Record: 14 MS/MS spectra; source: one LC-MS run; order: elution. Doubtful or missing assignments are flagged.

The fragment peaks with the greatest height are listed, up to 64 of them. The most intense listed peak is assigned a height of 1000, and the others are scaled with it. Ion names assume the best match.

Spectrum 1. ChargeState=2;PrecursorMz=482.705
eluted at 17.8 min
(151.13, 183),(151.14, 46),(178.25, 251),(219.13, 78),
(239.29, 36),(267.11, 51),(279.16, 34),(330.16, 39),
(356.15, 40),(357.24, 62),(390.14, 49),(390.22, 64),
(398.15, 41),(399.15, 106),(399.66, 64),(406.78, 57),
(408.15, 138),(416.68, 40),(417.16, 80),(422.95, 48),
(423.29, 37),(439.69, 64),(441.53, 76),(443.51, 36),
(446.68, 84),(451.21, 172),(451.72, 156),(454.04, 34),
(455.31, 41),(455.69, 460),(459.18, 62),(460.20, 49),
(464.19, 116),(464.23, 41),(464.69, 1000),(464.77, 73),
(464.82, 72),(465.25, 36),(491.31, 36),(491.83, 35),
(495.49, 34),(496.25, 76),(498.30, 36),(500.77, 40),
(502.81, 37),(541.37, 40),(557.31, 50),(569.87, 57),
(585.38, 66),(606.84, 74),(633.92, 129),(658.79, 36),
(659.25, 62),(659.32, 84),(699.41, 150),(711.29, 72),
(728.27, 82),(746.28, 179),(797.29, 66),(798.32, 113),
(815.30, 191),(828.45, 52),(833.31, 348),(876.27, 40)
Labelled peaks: y2 at 219.13 | b2 at 267.11 | b3 at 398.15 | b6 at 659.25 | b7 at 746.28 | b8 at 833.31 | b8++ at 417.16 | b7-H2O at 728.27 | b8-H2O at 815.30 | b8-H2O++ at 408.15
Sequences that fit: {"EHMSSSSSL": "secure"}
Elemental formula: C37H61N11O17S; Calculated monoisotopic mass: 963.3968 Da; Explained intensity: 20%; Bond coverage: 5 of 8; Observed mass: 963.395 Da; Order not shown by the fragments: E1-H2

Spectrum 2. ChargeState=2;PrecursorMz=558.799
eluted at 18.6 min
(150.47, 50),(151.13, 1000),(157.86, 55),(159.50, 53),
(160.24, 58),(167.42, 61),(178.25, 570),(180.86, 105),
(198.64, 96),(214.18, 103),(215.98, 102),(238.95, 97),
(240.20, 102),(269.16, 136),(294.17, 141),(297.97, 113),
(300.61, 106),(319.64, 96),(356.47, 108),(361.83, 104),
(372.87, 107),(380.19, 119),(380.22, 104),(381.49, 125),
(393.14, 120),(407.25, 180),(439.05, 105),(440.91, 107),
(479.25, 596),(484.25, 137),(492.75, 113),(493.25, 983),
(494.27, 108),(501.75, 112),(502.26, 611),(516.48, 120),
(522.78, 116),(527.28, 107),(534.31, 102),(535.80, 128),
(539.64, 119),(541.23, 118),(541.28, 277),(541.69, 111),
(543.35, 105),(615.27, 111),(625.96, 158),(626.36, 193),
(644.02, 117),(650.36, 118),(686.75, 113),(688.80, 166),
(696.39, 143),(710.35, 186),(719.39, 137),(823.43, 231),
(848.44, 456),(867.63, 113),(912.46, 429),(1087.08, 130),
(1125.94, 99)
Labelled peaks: y2 at 269.16 | y6 at 710.35 | y7 at 823.43 | b2 at 294.17 | b3 at 407.25 | b6 at 719.39 | b7 at 848.44 | b8++ at 493.25 | y3-H2O at 380.19 | b8-H2O++ at 484.25
Sequences that fit: {"HRIPTNEHL": "secure"}
Elemental formula: C48H77N17O14; Calculated monoisotopic mass: 1115.5836 Da; Explained intensity: 24%; Bond coverage: 5 of 8; Observed mass: 1115.583 Da; Order not shown by the fragments: H1-R2, P4-N6

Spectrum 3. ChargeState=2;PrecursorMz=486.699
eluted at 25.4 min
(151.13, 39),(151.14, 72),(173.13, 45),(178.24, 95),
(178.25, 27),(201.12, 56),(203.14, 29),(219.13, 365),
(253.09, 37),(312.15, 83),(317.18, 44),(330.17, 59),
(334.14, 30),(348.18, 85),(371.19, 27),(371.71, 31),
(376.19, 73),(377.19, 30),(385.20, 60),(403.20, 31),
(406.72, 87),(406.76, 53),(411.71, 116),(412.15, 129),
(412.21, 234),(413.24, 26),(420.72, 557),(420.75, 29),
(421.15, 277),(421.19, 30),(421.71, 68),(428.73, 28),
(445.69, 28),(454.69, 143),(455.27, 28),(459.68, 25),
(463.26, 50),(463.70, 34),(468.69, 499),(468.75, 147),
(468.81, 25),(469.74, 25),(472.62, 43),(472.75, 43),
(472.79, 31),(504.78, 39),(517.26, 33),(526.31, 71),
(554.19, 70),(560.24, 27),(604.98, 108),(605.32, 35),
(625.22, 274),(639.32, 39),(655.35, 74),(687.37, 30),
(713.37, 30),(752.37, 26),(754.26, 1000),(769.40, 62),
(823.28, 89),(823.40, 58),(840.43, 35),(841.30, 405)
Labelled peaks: y2 at 219.13 | y3 at 348.18 | b2 at 253.09 | b5 at 554.19 | b6 at 625.22 | b7 at 754.26 | b8 at 841.30 | b8++ at 421.15 | y2-H2O at 201.12 | y3-H2O at 330.17 | b8-H2O at 823.28 | b8-H2O++ at 412.15
Sequences that fit: {"DHDDAAESL": "secure"}
Elemental formula: C38H57N11O19; Calculated monoisotopic mass: 971.3832 Da; Explained intensity: 43%; Bond coverage: 5 of 8; Observed mass: 971.383 Da; Order not shown by the fragments: D1-H2, D3-A5

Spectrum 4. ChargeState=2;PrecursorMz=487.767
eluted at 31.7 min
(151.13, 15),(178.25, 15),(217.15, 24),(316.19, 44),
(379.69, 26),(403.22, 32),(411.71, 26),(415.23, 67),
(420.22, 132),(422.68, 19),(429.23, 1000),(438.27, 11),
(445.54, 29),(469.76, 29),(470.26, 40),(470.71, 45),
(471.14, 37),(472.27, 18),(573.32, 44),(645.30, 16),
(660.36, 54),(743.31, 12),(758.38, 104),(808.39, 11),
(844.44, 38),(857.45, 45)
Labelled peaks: y2 at 217.15 | b6 at 645.30 | b7 at 758.38 | b7++ at 379.69 | b8 at 857.45 | b8++ at 429.23 | b8-H2O++ at 420.22
Sequences that fit: {"GRSDTQLVV": "probable"}
Elemental formula: C40H71N13O15; Calculated monoisotopic mass: 973.5193 Da; Explained intensity: 70%; Bond coverage: 3 of 8; Observed mass: 973.519 Da; Order not shown by the fragments: G1-Q6

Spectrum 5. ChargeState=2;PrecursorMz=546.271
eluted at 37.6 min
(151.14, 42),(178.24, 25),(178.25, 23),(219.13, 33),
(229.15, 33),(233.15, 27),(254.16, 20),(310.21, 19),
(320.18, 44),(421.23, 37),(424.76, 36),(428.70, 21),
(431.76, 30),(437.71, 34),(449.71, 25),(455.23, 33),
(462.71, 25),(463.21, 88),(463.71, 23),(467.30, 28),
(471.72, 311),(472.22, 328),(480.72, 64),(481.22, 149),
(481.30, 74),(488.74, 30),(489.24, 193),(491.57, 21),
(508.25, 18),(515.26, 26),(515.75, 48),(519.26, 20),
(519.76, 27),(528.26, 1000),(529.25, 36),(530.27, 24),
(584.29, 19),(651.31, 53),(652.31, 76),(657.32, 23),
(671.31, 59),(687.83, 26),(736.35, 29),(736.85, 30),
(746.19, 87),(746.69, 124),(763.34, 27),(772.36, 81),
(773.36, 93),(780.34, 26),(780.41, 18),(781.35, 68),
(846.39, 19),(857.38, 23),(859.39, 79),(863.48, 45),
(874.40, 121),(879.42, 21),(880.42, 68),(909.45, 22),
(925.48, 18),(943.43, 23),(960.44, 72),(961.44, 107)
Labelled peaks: y2 at 233.15 | y3 at 320.18 | y4 at 421.23 | y5 at 584.29 | b4 at 508.25 | b5 at 671.31 | b6 at 772.36 | b7 at 859.39 | b8 at 960.44 | b8++ at 480.72 | b8-H2O++ at 471.72 | b8-H2O++ isotope at 472.22
Sequences that fit: {"HLQEYTSTL": "secure"}
Elemental formula: C48H74N12O17; Calculated monoisotopic mass: 1090.5295 Da; Explained intensity: 25%; Bond coverage: 5 of 8; Observed mass: 1090.527 Da; Order not shown by the fragments: H1-E4
Likely interfering peptide: RPFEDQTSL/2 at m/z 546.77, with y2 at 219.13 | b2 at 254.16 | b4 at 530.27 | b6 at 773.36 | b7 at 874.40 | b8 at 961.44

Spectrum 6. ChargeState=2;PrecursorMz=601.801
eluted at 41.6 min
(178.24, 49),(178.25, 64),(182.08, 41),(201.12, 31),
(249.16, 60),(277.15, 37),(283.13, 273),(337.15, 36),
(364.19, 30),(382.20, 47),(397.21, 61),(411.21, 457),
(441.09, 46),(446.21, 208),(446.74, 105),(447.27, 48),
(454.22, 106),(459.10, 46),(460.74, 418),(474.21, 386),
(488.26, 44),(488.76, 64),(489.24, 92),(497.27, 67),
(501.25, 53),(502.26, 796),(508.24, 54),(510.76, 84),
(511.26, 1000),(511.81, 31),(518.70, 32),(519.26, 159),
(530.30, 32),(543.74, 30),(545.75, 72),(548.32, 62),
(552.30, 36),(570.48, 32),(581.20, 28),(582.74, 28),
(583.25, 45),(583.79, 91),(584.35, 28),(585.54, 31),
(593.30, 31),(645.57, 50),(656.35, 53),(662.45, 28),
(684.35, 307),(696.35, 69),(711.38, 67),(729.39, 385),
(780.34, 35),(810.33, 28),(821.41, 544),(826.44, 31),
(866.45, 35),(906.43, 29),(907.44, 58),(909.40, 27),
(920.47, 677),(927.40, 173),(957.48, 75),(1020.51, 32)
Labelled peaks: y1 at 182.08 | y2 at 283.13 | y3 at 382.20 | y4 at 519.26 | y6 at 729.39 | y7 at 866.45 | b3 at 337.15 | b4 at 474.21 | b6 at 684.35 | b7 at 821.41 | b7++ at 411.21 | b8 at 920.47 | b8++ at 460.74 | b9++ at 511.26 | y3-H2O at 364.19 | y4-H2O at 501.25 | y6-H2O at 711.38 | y8-H2O++ at 488.76 | y8-NH3++ at 489.24 | b9-H2O++ at 502.26 | a4 at 446.21 | a6 at 656.35 | VT internal at 201.12 | PLHV internal at 447.27 | PLHVT internal at 548.32
Sequences that fit: {"[-17.0265]-QPQHPLHVTY": "secure"}
Elemental formula: C56H79N15O15; Calculated monoisotopic mass: 1201.5880 Da; Explained intensity: 76%; Bond coverage: 6 of 9; Observed mass: 1201.587 Da; Order not shown by the fragments: Q1-Q3, P5-L6

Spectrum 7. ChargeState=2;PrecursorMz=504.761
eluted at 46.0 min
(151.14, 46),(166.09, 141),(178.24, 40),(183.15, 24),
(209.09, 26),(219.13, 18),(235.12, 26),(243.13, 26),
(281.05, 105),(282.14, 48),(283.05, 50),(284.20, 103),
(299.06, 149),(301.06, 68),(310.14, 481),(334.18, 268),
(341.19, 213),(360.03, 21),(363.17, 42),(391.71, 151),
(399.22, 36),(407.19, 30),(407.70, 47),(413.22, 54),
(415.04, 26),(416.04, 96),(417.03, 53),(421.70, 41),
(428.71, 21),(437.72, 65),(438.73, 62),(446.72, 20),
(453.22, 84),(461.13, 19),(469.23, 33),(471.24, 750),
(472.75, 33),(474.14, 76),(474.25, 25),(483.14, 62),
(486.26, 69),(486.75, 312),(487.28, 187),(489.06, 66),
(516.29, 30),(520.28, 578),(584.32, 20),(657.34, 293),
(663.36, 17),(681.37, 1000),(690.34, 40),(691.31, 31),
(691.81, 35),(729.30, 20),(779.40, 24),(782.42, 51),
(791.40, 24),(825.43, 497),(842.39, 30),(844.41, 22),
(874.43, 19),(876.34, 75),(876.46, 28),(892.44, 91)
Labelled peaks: y1 at 166.09 | y3 at 334.18 | y4 at 471.24 | y5 at 584.32 | y6 at 681.37 | y6++ at 341.19 | y7 at 782.42 | y7++ at 391.71 | y4-H2O at 453.22 | b2-H2O at 209.09 | b3-H2O at 310.14 | b4-H2O at 407.19 | b5-H2O at 520.28 | b6-H2O at 657.34 | b8-H2O at 825.43 | b8-H2O++ at 413.22 | HP internal at 235.12 | PIHPA internal at 516.29
Sequences that fit: {"EPTPIHPAF": "secure"}
Elemental formula: C48H69N11O13; Calculated monoisotopic mass: 1007.5076 Da; Explained intensity: 65%; Bond coverage: 6 of 8; Observed mass: 1007.507 Da; Order not shown by the fragments: E1-P2, P7-A8

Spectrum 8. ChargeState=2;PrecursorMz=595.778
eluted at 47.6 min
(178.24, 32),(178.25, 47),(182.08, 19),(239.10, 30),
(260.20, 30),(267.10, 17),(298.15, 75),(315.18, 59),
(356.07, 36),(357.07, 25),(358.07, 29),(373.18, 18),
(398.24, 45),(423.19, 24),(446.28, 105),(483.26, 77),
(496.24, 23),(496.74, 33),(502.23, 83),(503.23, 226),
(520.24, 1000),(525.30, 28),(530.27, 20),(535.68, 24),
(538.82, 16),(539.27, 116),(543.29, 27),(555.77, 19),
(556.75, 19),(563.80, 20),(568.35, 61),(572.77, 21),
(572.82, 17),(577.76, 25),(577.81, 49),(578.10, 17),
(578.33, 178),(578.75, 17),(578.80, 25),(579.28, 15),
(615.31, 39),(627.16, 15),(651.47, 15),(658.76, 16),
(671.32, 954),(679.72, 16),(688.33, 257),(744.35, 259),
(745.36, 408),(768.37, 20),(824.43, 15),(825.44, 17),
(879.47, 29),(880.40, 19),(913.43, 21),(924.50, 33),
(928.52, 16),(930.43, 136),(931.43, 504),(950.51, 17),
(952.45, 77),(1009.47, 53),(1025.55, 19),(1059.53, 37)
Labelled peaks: y1 at 182.08 | y2 at 239.10 | y4 at 423.19 | y5 at 520.24 | y7 at 688.33 | b4 at 503.23 | b6 at 671.32 | b7 at 768.37 | b9 at 952.45 | b10 at 1009.47 | y5-H2O at 502.23
Sequences that fit: {"NPYQPAPPSGY": "secure"}
Elemental formula: C55H75N13O17; Calculated monoisotopic mass: 1189.5404 Da; Explained intensity: 48%; Bond coverage: 5 of 10; Observed mass: 1189.541 Da; Order not shown by the fragments: N1-Q4, P5-A6, P8-S9
Likely interfering peptide: TRDELEWKL/2 at m/z 595.31, with y2 at 260.20 | b3 at 373.18 | y3 at 446.28 | b5 at 615.31 | b6 at 744.35 | b7 at 930.43

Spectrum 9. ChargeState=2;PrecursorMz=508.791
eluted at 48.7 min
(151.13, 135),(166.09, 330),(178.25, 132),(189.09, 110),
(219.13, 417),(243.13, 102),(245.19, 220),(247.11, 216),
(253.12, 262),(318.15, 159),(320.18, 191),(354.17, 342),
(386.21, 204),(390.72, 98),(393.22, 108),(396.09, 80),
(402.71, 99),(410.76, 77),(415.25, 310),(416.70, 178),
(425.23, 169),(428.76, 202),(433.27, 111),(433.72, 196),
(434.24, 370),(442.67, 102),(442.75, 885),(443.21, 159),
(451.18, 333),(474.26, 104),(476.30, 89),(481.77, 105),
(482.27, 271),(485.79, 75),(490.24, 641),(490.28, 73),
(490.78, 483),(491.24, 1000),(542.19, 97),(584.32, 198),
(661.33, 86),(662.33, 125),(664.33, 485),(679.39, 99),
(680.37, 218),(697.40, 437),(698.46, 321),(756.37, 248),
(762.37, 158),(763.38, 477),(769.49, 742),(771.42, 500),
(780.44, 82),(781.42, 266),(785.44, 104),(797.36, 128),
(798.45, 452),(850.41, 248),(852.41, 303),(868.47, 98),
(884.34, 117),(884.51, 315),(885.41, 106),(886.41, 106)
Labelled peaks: y2 at 219.13 | y3 at 320.18 | y4 at 433.27 | b5 at 584.32 | b6 at 697.40 | b7 at 798.45 | y4-H2O at 415.25 | b6-H2O at 679.39 | b6-NH3 at 680.37 | b7-H2O at 780.44 | b7-NH3 at 781.42 | b7-H2O++ at 390.72 | b8-H2O++ at 434.24 | a3 at 386.21
Sequences that fit: {"QREGLLTSL": "probable", "QLREGLTSI": "outside chance"}
More than one sequence is compatible with the scan.
Elemental formula: C43H77N13O15; Calculated monoisotopic mass: 1015.5662 Da; Explained intensity: 22%; Bond coverage: 3 of 8; Observed mass: 1015.567 Da; Order not shown by the fragments: Q1-L5, S8-L9
Likely interfering peptide: VM[+15.9949]APRTVLL/2 at m/z 508.30, with y2 at 245.19 | b2 at 247.11 | b3 at 318.15 | y6 at 698.46 | y7 at 769.49 | b7 at 771.42 | b8 at 884.51

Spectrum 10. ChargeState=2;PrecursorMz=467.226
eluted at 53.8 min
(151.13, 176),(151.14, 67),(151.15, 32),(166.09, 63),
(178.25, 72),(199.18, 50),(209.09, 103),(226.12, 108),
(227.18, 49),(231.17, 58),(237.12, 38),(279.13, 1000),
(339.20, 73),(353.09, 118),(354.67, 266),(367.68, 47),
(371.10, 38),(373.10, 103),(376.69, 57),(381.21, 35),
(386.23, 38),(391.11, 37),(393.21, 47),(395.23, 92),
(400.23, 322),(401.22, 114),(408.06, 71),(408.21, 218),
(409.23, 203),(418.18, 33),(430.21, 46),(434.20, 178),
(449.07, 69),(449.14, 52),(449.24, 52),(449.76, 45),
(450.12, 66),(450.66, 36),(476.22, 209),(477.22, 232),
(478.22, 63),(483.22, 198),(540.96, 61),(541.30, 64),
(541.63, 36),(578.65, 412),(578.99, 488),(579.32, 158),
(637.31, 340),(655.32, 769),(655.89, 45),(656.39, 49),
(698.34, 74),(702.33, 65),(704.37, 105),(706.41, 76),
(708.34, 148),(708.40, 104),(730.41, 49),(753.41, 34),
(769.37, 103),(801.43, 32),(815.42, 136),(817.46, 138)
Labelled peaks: y2 at 279.13 | y4 at 483.22 | y7 at 708.34 | b2 at 226.12 | b7 at 655.32 | b2-NH3 at 209.09 | b5-NH3 at 434.20 | b7-H2O at 637.31 | PGAGF internal at 430.21
Sequences that fit: {"QPPGAGFPY": "favoured", "QPGAPGFYP": "outside chance"}
More than one sequence is compatible with the scan.
Observed mass: 932.437 Da

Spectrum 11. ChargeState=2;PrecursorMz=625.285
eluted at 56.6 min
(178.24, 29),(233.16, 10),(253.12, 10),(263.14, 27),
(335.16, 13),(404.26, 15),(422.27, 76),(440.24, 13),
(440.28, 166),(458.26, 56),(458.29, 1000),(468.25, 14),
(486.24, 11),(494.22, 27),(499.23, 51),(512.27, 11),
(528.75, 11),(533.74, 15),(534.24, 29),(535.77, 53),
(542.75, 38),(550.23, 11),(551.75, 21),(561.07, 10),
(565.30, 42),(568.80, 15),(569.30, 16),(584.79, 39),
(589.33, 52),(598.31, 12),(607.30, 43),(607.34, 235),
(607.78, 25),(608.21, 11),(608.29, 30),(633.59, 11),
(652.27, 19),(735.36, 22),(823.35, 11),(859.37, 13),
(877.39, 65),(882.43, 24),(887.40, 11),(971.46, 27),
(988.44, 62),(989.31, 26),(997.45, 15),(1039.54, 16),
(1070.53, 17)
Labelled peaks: y2 at 253.12 | y5 at 652.27 | y7 at 877.39 | y9++ at 551.75 | b6 at 735.36 | b7 at 882.43 | b8 at 997.45 | b8++ at 499.23 | b9++ at 542.75 | y7-H2O at 859.37 | y8-H2O++ at 494.22 | b9-H2O++ at 533.74
Sequences that fit: {"FPQPQHFDSF": "probable"}
Elemental formula: C60H76N14O16; Calculated monoisotopic mass: 1248.5564 Da; Explained intensity: 12%; Bond coverage: 7 of 9; Observed mass: 1248.555 Da; Order not shown by the fragments: P2-Q3, P4-Q5

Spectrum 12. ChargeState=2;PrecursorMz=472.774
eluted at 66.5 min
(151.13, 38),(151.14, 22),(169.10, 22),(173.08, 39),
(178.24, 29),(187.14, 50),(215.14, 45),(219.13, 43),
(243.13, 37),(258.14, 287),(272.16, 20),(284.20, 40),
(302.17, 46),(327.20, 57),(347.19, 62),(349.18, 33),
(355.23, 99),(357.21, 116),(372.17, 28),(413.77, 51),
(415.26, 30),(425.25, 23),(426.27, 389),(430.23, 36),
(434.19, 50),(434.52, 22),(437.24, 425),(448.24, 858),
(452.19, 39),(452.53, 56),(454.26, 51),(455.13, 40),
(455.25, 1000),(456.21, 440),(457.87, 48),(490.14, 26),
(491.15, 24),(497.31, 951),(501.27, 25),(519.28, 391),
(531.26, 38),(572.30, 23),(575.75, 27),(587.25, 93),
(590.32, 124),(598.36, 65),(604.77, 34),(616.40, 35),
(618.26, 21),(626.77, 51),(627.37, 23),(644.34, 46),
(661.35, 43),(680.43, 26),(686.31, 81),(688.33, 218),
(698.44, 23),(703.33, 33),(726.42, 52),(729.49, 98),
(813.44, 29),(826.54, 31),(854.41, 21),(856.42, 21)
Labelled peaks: y2 at 219.13 | y3 at 347.19 | y4 at 448.24 | y5 at 519.28 | y6 at 590.32 | y7 at 661.35 | b3 at 284.20 | b4 at 355.23 | b5 at 426.27 | b6 at 497.31 | b7 at 598.36 | b8 at 726.42 | b9 at 813.44 | y4-H2O at 430.23 | y5-H2O at 501.27 | y6-H2O at 572.30 | LAAA internal at 327.20
Sequences that fit: {"GLLAAATQSL": "secure"}
Elemental formula: C41H73N11O14; Calculated monoisotopic mass: 943.5338 Da; Explained intensity: 45%; Bond coverage: 7 of 9; Observed mass: 943.533 Da; Order not shown by the fragments: G1-L3
Likely interfering peptide: TLIGLSIKV/2 at m/z 472.31, with b2 at 215.14 | y6 at 616.40 | b7 at 698.44 | y7 at 729.49 | b8 at 826.54

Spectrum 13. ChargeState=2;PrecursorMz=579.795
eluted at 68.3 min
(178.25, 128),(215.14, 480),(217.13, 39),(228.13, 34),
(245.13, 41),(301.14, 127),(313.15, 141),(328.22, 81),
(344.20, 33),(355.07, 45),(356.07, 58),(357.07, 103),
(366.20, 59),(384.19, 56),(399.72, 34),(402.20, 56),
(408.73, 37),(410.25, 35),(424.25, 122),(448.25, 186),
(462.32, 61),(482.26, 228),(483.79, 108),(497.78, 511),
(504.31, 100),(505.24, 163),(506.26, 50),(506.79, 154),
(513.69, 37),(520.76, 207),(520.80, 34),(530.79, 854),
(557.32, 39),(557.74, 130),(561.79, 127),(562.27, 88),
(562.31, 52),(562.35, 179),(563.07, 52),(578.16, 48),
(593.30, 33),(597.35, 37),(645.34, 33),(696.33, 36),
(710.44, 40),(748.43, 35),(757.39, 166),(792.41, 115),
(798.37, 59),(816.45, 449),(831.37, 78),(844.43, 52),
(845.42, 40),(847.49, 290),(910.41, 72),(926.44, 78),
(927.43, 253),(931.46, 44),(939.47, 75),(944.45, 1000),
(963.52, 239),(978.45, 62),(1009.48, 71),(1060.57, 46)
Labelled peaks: y2 at 215.14 | y3 at 328.22 | y7 at 757.39 | y8 at 844.43 | y9 at 931.46 | b2 at 228.13 | b4 at 402.20 | b8 at 831.37 | b9 at 944.45 | b4-H2O at 384.19 | b9-H2O at 926.44 | b9-NH3 at 927.43
Sequences that fit: {"NLSSPSNMLPV": "secure"}
Elemental formula: C49H83N13O17S; Calculated monoisotopic mass: 1157.5751 Da; Explained intensity: 28%; Bond coverage: 5 of 10; Observed mass: 1157.575 Da; Order not shown by the fragments: N1-L2, P5-M8, P10-V11

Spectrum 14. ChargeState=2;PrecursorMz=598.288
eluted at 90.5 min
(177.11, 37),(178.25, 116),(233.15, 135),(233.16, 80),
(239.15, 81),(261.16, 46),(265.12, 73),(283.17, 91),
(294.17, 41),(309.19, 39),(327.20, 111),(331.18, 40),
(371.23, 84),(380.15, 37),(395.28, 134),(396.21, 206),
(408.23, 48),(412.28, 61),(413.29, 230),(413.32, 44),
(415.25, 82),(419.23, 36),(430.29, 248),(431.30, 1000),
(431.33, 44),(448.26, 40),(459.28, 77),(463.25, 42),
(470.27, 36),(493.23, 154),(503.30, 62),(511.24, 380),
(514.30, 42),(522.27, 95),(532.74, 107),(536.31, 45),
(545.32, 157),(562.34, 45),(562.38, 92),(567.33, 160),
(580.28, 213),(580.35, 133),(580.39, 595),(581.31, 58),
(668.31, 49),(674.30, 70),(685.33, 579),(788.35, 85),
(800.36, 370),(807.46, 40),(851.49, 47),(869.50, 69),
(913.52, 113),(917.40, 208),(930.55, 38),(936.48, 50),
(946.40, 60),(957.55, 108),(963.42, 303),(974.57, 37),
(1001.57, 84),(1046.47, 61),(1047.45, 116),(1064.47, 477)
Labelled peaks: y2 at 233.15 | y3 at 396.21 | y4 at 511.24 | y5 at 674.30 | y6 at 788.35 | b2 at 261.16 | b3 at 408.23 | b4 at 522.27 | b5 at 685.33 | b6 at 800.36 | b7 at 963.42 | b8 at 1064.47 | y4-H2O at 493.23 | y7-H2O at 917.40 | b5-NH3 at 668.31 | b7-NH3 at 946.40 | b8-H2O at 1046.47 | b8-NH3 at 1047.45 | a2 at 233.16 | YT internal at 265.12 | DYT internal at 380.15
Sequences that fit: {"FLFNYDYTL": "secure"}
Elemental formula: C60H78N10O16; Calculated monoisotopic mass: 1194.5597 Da; Explained intensity: 42%; Bond coverage: 7 of 8; Observed mass: 1194.561 Da; Order not shown by the fragments: F1-L2

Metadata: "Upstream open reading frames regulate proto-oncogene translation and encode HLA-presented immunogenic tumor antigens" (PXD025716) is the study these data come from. Species: Homo sapiens. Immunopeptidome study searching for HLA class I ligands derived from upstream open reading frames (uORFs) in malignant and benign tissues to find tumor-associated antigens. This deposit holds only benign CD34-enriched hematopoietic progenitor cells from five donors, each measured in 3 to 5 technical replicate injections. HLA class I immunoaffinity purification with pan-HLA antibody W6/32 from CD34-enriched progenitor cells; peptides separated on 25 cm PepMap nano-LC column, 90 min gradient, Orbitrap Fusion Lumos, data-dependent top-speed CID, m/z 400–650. These peptides were analyzed without prior protease digestion. Fragmentation type: CID.